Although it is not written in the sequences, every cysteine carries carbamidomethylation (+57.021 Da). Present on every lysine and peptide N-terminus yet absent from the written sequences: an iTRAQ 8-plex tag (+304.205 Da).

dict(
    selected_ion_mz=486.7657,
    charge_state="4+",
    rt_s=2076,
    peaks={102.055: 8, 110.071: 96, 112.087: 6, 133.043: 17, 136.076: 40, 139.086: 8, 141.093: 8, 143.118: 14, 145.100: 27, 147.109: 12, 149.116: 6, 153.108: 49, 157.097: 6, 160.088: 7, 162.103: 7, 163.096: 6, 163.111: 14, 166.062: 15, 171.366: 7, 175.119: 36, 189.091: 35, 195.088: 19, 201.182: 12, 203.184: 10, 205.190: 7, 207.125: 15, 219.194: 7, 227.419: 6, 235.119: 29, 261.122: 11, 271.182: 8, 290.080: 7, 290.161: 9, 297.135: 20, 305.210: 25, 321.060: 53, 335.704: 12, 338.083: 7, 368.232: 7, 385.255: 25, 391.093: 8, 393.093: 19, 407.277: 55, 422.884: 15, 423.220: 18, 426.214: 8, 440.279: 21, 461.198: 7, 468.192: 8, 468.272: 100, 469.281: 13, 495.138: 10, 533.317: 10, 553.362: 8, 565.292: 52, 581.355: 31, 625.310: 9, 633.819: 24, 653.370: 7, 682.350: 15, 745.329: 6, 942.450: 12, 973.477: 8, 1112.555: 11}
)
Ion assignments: 175.119 (y1) | 385.255 (y3) | 271.182 (y4++) | 335.704 (y5++) | 565.292 (y9++) | 633.819 (y10++) | 422.884 (y10+++) | 682.350 (y11++) | 468.272 (b1) | 581.355 (b2) | 368.232 (y3-NH3) | 653.370 (y5-NH3) | 942.450 (y7-NH3) | 1112.555 (y9-NH3) | 625.310 (y10-NH3++) | 440.279 (a1) | 553.362 (a2) | 195.088 (internal-HG) | 207.125 (internal-PH-CO) | 235.119 (internal-PH) | 290.080 (internal-CE) | 102.055 (E immonium) | 110.071 (H immonium) | 112.087 (R-NH3 immonium) | 133.043 (C(cam) immonium) | 136.076 (Y immonium) | 305.210 (whole tag) | 423.220 (y10+++ M+1)
Best candidate: YLPHGLCEERPLR
Assignment confidence: near certain
Explained intensity: 57%
Protein match: Metallo-beta-lactamase domain-containing protein 1 (MBLAC1, A0A452F7D2)
Residues: 146-158
Order taken from the database: G5-E8, P11-L12

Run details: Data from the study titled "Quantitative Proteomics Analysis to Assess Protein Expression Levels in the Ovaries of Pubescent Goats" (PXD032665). Taxon: Capra hircus. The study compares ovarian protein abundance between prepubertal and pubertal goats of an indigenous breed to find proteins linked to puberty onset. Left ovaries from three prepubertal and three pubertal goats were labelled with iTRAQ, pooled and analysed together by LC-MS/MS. Digested with trypsin. Run on Q Exactive HF.